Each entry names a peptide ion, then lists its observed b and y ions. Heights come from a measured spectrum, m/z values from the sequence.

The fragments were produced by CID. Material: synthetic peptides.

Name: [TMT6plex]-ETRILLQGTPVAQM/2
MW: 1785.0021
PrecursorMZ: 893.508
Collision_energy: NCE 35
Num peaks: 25
349.154 20 y3
359.213 40 b1
460.260 10 b2
542.340 50 b7^2+
545.275 180 y5
570.851 30 b8^2+
616.362 30 b3
621.374 180 b9^2+
646.323 30 y6
669.901 60 b10^2+
703.344 20 y7
719.435 420 b11^2+
729.446 50 b4
754.954 450 b12^2+
818.983 999 b13^2+
831.403 30 y8
842.530 90 b5
944.487 20 y9
955.614 140 b6
1083.672 180 b7
1140.694 50 b8
1241.741 310 b9
1427.804 50 y13
1437.863 80 b11
1508.900 80 b12

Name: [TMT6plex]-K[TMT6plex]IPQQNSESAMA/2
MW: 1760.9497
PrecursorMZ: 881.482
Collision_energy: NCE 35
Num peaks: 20
508.207 10 y5
584.366 100 b6^2+
587.428 270 b1
627.882 110 b7^2+
692.403 539 b8^2+
700.512 410 b2
709.282 10 y7
735.919 609 b9^2+
771.438 829 b10^2+
797.565 20 b3
836.958 999 b11^2+
837.341 490 y8
925.624 60 b4
1053.682 60 b5
1062.452 160 y10
1167.725 30 b6
1175.536 50 y11
1254.757 20 b7
1383.800 20 b8
1541.869 10 b10

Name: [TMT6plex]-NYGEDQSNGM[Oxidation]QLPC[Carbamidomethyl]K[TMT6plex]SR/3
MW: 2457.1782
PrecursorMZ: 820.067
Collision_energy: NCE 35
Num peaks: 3
693.341 250 b4
808.367 999 b5
876.492 749 y5

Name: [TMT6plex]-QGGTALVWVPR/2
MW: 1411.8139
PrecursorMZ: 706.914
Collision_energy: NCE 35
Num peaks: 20
272.172 170 y2
328.698 10 y5^2+
358.229 320 b1
371.240 80 y3
415.250 100 b2
472.272 80 b3
557.319 280 y4
573.319 120 b4
644.357 310 b5
656.388 170 y5
757.441 589 b6
769.472 130 y6
840.509 180 y7
856.509 999 b7
941.557 110 y8
998.578 230 y9
1042.588 470 b8
1055.600 999 y10
1141.657 549 b9
1238.709 50 b10

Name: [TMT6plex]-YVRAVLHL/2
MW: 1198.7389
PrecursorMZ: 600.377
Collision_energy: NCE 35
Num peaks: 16
269.161 120 y2
360.224 20 b4^2+
382.245 40 y3
393.234 50 b1
409.758 50 b5^2+
466.300 100 b6^2+
481.313 20 y4
492.302 30 b2
534.829 999 b7^2+
552.350 30 y5
648.403 30 b3
708.452 20 y6
719.440 20 b4
807.520 60 y7
818.509 80 b5
931.593 220 b6

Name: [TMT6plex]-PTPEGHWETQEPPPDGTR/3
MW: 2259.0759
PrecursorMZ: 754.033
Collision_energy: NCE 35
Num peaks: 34
321.664 20 y6^2+
333.188 140 y3
370.190 60 y7^2+
424.727 200 b6^2+
428.271 40 b2
448.215 10 y4
517.766 120 b7^2+
545.268 40 y5
582.288 519 b8^2+
632.812 290 b9^2+
642.321 110 y6
654.366 150 b4
696.841 400 b10^2+
706.826 90 y12^2+
711.387 140 b5
739.373 999 y7
761.362 140 b11^2+
803.866 40 y14^2+
809.889 20 b12^2+
848.446 270 b6
858.415 20 b13^2+
868.416 170 y8
906.941 20 b14^2+
964.455 130 b15^2+
992.966 10 b16^2+
996.474 50 y9
1034.526 60 b7
1043.489 30 b17^2+
1097.522 100 y10
1163.568 30 b8
1226.565 50 y11
1264.616 10 b9
1412.644 10 y12
1521.717 30 b11

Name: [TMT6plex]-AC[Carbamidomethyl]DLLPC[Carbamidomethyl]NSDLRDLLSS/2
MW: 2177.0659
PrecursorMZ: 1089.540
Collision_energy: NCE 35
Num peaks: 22
576.265 10 b3
689.349 999 b4
690.378 300 y6
802.433 350 b5
803.462 819 y7
880.419 380 b13^2+
899.486 20 b6
918.489 60 y8
936.961 150 b14^2+
993.503 260 b15^2+
1005.521 30 y9
1037.019 260 b16^2+
1059.516 70 b7
1119.564 20 y10
1173.559 20 b8
1260.591 40 b9
1279.595 60 y11
1375.618 559 b10
1376.647 679 y12
1488.702 20 b11
1489.732 519 y13
1644.804 10 b12

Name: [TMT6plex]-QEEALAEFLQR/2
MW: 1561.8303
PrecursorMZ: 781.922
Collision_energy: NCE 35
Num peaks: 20
303.178 30 y2
358.229 230 b1
382.208 40 y6^2+
416.262 60 y3
487.271 430 b2
563.330 869 y4
616.314 490 b3
687.351 430 b4
692.373 140 y5
763.410 290 y6
800.435 440 b5
871.472 350 b6
876.494 220 y7
947.531 509 y8
1000.515 999 b7
1076.573 460 y9
1147.583 300 b8
1205.616 440 y10
1260.667 210 b9
1388.726 200 b10